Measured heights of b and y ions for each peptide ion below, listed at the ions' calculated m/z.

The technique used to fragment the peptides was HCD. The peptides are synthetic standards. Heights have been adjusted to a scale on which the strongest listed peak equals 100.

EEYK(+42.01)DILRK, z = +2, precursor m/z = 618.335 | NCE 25
add_peak(147.113, 25) <y1>
add_peak(259.092, 23) <b2>
add_peak(303.214, 8) <y2>
add_peak(489.293, 100) <y7²⁺>
add_peak(529.382, 21) <y4>
add_peak(553.814, 24) <y8²⁺>
add_peak(644.409, 35) <y5>
add_peak(814.515, 29) <y6>
add_peak(977.578, 30) <y7>
add_peak(1089.557, 19) <b8>

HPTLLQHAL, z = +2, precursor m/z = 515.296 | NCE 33
add_peak(132.102, 10) <y1>
add_peak(203.139, 11) <y2>
add_peak(235.119, 100) <b2>
add_peak(336.167, 2) <b3>
add_peak(340.198, 38) <y3>
add_peak(345.700, 14) <b6²⁺>
add_peak(414.230, 47) <b7²⁺>
add_peak(446.766, 17) <y8²⁺>
add_peak(449.251, 6) <b4>
add_peak(449.748, 21) <b8²⁺>
add_peak(468.257, 8) <y4>
add_peak(562.335, 11) <b5>
add_peak(581.341, 10) <y5>
add_peak(690.393, 91) <b6>
add_peak(694.425, 11) <y6>
add_peak(795.472, 18) <y7>
add_peak(827.452, 4) <b7>
add_peak(892.525, 31) <y8>
add_peak(898.489, 1) <b8>

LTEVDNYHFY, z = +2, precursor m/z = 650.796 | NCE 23
add_peak(182.081, 6) <y1>
add_peak(215.139, 100) <b2>
add_peak(329.150, 14) <y2>
add_peak(344.182, 37) <b3>
add_peak(429.674, 2) <y6²⁺>
add_peak(443.250, 21) <b4>
add_peak(466.208, 21) <y3>
add_peak(479.209, 2) <y7²⁺>
add_peak(486.725, 4) <b8²⁺>
add_peak(543.730, 21) <y8²⁺>
add_peak(558.277, 9) <b5>
add_peak(560.259, 12) <b9²⁺>
add_peak(594.254, 41) <y9²⁺>
add_peak(629.272, 19) <y4>
add_peak(672.320, 2) <b6>
add_peak(743.315, 19) <y5>
add_peak(835.383, 2) <b7>
add_peak(858.342, 69) <y6>
add_peak(957.410, 58) <y7>
add_peak(972.442, 6) <b8>
add_peak(1086.453, 98) <y8>
add_peak(1119.510, 2) <b9>
add_peak(1187.500, 27) <y9>

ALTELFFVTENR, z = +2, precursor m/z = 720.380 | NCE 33
add_peak(175.119, 8) <y1>
add_peak(185.128, 24) <b2>
add_peak(286.176, 16) <b3>
add_peak(289.162, 16) <y2>
add_peak(415.219, 18) <b4>
add_peak(418.204, 9) <y3>
add_peak(519.252, 38) <y4>
add_peak(528.303, 6) <b5>
add_peak(618.321, 39) <y5>
add_peak(675.371, 3) <b6>
add_peak(765.389, 75) <y6>
add_peak(912.457, 100) <y7>
add_peak(1025.542, 37) <y8>
add_peak(1154.584, 16) <y9>
add_peak(1255.632, 18) <y10>

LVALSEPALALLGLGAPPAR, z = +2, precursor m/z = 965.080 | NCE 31
add_peak(175.119, 5) <y1>
add_peak(213.160, 29) <b2>
add_peak(284.197, 51) <b3>
add_peak(343.209, 3) <y3>
add_peak(397.281, 7) <b4>
add_peak(440.262, 47) <y4>
add_peak(484.313, 3) <b5>
add_peak(511.299, 8) <y5>
add_peak(568.320, 21) <y6>
add_peak(613.356, 6) <b6>
add_peak(658.906, 2) <y14²⁺>
add_peak(681.404, 9) <y7>
add_peak(738.426, 35) <y8>
add_peak(781.445, 3) <b8>
add_peak(851.510, 19) <y9>
add_peak(894.529, 1) <b9>
add_peak(964.594, 18) <y10>
add_peak(1035.631, 23) <y11>
add_peak(1078.651, 1) <b11>
add_peak(1148.715, 9) <y12>
add_peak(1219.752, 6) <y13>
add_peak(1316.805, 100) <y14>
add_peak(1445.848, 13) <y15>
add_peak(1532.880, 23) <y16>
add_peak(1645.964, 4) <y17>
add_peak(1717.001, 4) <y18>

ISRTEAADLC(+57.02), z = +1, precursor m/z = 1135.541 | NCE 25
add_peak(357.224, 5) <b3>
add_peak(587.315, 10) <b5>
add_peak(658.352, 3) <b6>
add_peak(729.389, 4) <b7>
add_peak(844.416, 100) <b8>
add_peak(935.425, 2) <y8>
add_peak(957.500, 13) <b9>

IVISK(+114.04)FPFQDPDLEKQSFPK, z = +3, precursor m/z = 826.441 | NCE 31
add_peak(147.113, 7) <y1>
add_peak(213.160, 89) <b2>
add_peak(244.166, 39) <y2>
add_peak(326.244, 10) <b3>
add_peak(391.234, 6) <y3>
add_peak(413.276, 4) <b4>
add_peak(478.266, 11) <y4>
add_peak(488.777, 5) <y8²⁺>
add_peak(546.290, 2) <y9²⁺>
add_peak(594.817, 67) <y10²⁺>
add_peak(606.325, 6) <y5>
add_peak(652.330, 5) <y11²⁺>
add_peak(655.414, 6) <b5>
add_peak(716.359, 6) <y12²⁺>
add_peak(734.420, 9) <y6>
add_peak(789.894, 9) <y13²⁺>
add_peak(802.482, 10) <b6>
add_peak(838.420, 100) <y14²⁺>
add_peak(863.462, 8) <y7>
add_peak(911.954, 72) <y15²⁺>
add_peak(976.546, 11) <y8>
add_peak(1033.023, 14) <y16²⁺>
add_peak(1076.539, 44) <y17²⁺>
add_peak(1091.573, 6) <y9>
add_peak(1133.081, 27) <y18²⁺>
add_peak(1182.615, 4) <y19²⁺>
add_peak(1188.626, 54) <y10>
add_peak(1289.689, 3) <b10>
add_peak(1303.653, 14) <y11>
add_peak(1431.711, 3) <y12>
add_peak(1675.833, 16) <y14>
add_peak(1822.901, 2) <y15>

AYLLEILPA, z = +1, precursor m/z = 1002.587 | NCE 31
add_peak(187.108, 19) <y2>
add_peak(235.108, 26) <b2>
add_peak(300.192, 6) <y3>
add_peak(348.192, 74) <b3>
add_peak(461.276, 40) <b4>
add_peak(590.318, 100) <b5>
add_peak(703.403, 41) <b6>
add_peak(816.487, 3) <b7>

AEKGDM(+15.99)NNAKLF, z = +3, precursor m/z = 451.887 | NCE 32
add_peak(166.086, 100) <y1>
add_peak(201.087, 36) <b2>
add_peak(251.119, 10) <b5²⁺>
add_peak(279.170, 41) <y2>
add_peak(324.637, 4) <b6²⁺>
add_peak(329.182, 3) <b3>
add_peak(381.658, 4) <b7²⁺>
add_peak(386.203, 6) <b4>
add_peak(407.265, 28) <y3>
add_peak(438.679, 5) <b8²⁺>
add_peak(474.198, 3) <b9²⁺>
add_peak(478.302, 38) <y4>
add_peak(501.230, 45) <b5>
add_peak(513.240, 7) <y9²⁺>
add_peak(592.345, 11) <y5>
add_peak(594.788, 6) <b11²⁺>
add_peak(641.808, 2) <y11²⁺>
add_peak(648.266, 18) <b6>
add_peak(706.388, 4) <y6>
add_peak(762.309, 10) <b7>
add_peak(876.352, 8) <b8>
add_peak(947.389, 8) <b9>
add_peak(1025.472, 2) <y9>

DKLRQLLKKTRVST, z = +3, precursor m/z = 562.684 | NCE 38
add_peak(120.066, 9) <y1>
add_peak(207.098, 4) <y2>
add_peak(244.129, 5) <b2>
add_peak(321.190, 11) <b5²⁺>
add_peak(346.208, 8) <y6²⁺>
add_peak(357.213, 2) <b3>
add_peak(377.732, 16) <b6²⁺>
add_peak(410.256, 13) <y7²⁺>
add_peak(434.274, 6) <b7²⁺>
add_peak(462.267, 11) <y4>
add_peak(466.798, 4) <y8²⁺>
add_peak(498.322, 9) <b8²⁺>
add_peak(513.314, 10) <b4>
add_peak(523.340, 11) <y9²⁺>
add_peak(562.369, 6) <b9²⁺>
add_peak(563.315, 62) <y5>
add_peak(587.369, 1) <y10²⁺>
add_peak(641.373, 15) <b5>
add_peak(665.420, 9) <y11²⁺>
add_peak(691.410, 100) <y6>
add_peak(721.962, 25) <y12²⁺>
add_peak(754.457, 33) <b6>
add_peak(819.505, 58) <y7>
add_peak(867.541, 31) <b7>
add_peak(932.589, 11) <y8>
add_peak(995.636, 9) <b8>
add_peak(1173.731, 1) <y10>

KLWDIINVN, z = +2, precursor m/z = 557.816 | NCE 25
add_peak(133.061, 89) <y1>
add_peak(232.129, 35) <y2>
add_peak(242.186, 4) <b2>
add_peak(346.172, 15) <y3>
add_peak(385.234, 9) <b6²⁺>
add_peak(428.266, 11) <b3>
add_peak(442.255, 17) <b7²⁺>
add_peak(459.256, 12) <y4>
add_peak(491.790, 8) <b8²⁺>
add_peak(543.293, 9) <b4>
add_peak(656.377, 49) <b5>
add_peak(687.367, 1) <y6>
add_peak(769.461, 54) <b6>
add_peak(873.446, 2) <y7>
add_peak(883.504, 100) <b7>
add_peak(982.572, 88) <b8>

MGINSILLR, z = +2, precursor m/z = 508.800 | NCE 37
add_peak(175.119, 32) <y1>
add_peak(189.069, 29) <b2>
add_peak(288.203, 11) <y2>
add_peak(302.153, 7) <b3>
add_peak(401.287, 24) <y3>
add_peak(514.371, 17) <y4>
add_peak(601.403, 52) <y5>
add_peak(715.446, 100) <y6>
add_peak(828.530, 14) <y7>
add_peak(885.552, 59) <y8>

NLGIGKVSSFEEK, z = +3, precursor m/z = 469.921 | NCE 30
add_peak(147.113, 11) <y1>
add_peak(228.134, 3) <b2>
add_peak(276.155, 24) <y2>
add_peak(276.637, 2) <y4²⁺>
add_peak(292.182, 3) <b6²⁺>
add_peak(320.153, 1) <y5²⁺>
add_peak(363.669, 1) <y6²⁺>
add_peak(405.198, 12) <y3>
add_peak(477.251, 1) <y8²⁺>
add_peak(505.761, 12) <y9²⁺>
add_peak(552.266, 26) <y4>
add_peak(562.303, 4) <y10²⁺>
add_peak(583.356, 17) <b6>
add_peak(590.814, 16) <y11²⁺>
add_peak(639.298, 44) <y5>
add_peak(647.356, 6) <y12²⁺>
add_peak(682.425, 5) <b7>
add_peak(726.330, 100) <y6>
add_peak(825.399, 54) <y7>
add_peak(1010.515, 2) <y9>

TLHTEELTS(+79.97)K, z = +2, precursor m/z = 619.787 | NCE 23
add_peak(147.113, 6) <y1>
add_peak(215.139, 13) <b2>
add_peak(314.111, 6) <y2>
add_peak(352.198, 38) <b3>
add_peak(453.246, 9) <b4>
add_peak(512.721, 100) <y8²⁺>
add_peak(711.331, 5) <b6>
add_peak(824.415, 7) <b7>
add_peak(887.376, 24) <y7>
add_peak(1024.435, 16) <y8>